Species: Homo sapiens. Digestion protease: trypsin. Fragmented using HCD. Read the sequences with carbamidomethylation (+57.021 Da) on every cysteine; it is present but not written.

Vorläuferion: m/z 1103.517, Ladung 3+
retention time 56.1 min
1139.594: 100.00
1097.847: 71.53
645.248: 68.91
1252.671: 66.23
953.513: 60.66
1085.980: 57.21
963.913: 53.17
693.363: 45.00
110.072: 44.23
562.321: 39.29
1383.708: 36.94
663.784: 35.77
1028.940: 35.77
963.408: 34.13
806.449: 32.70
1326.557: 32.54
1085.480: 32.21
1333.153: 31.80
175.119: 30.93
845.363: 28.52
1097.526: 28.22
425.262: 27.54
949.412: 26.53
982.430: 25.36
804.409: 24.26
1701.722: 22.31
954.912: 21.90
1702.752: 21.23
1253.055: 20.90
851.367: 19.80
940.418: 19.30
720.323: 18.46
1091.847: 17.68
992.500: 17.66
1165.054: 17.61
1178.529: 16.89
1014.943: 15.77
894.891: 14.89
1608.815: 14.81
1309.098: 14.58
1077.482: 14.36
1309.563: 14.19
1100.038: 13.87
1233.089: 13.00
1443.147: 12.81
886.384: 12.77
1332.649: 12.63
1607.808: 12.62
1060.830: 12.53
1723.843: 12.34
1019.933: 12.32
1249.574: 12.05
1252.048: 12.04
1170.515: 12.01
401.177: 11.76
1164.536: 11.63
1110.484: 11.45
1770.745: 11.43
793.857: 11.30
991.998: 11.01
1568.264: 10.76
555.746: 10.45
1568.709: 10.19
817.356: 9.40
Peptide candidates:
- ERDEDSLHQTDLFDSHMLWFLMHHLR - 99%
PTMs: none; Calculated monoisotopic mass: 3307.5291 Da; Intensity explained: 82%; Cleavages seen: 19 of 25; Source protein: DDB1- and CUL4-associated factor 8 (DCAF8, Q5TAQ9); Position in protein: 528-553; Organism: Homo sapiens; Observed mass: 3307.529 Da; Residues the ladder does not order: E1-D3, E4-D5, S6-L7, T10-D11, H24-L25
Peak assignments: [(110.072, "Imm-H"), (175.119, "y1"), (401.177, "b3"), (425.262, "y3"), (555.746, "b9(2+)"), (562.321, "y4"), (645.248, "b5"), (663.784, "b11(2+)"), (693.363, "y5"), (720.323, "b12(2+)"), (793.857, "b13(2+)"), (804.409, "y12(2+)"), (806.449, "y6"), (845.363, "b7"), (851.367, "b14(2+)"), (886.384, "b15-NH3(2+)"), (894.891, "b15(2+)"), (953.513, "y7"), (954.912, "b16-NH3(2+)"), (963.408, "b16(2+)"), (963.913, "b16(2+) isotope"), (982.430, "b8"), (991.998, "y15(2+)"), (992.500, "y15(2+) isotope"), (1019.933, "b17-H2O(2+)"), (1028.940, "b17(2+)"), (1085.480, "b18(2+)"), (1085.980, "b18(2+) isotope"), (1097.526, "parent-H2O(3+)"), (1097.847, "parent-NH3(3+)"), (1100.038, "y17(2+)"), (1110.484, "b9"), (1139.594, "y8"), (1178.529, "b19(2+)"), (1252.048, "b20(2+)"), (1252.671, "y9"), (1326.557, "b11"), (1332.649, "y21(2+)"), (1333.153, "y21(2+) isotope"), (1383.708, "y10"), (1568.709, "b13-H2O"), (1607.808, "y12"), (1608.815, "y12 isotope"), (1701.722, "b14"), (1770.745, "b15-H2O")]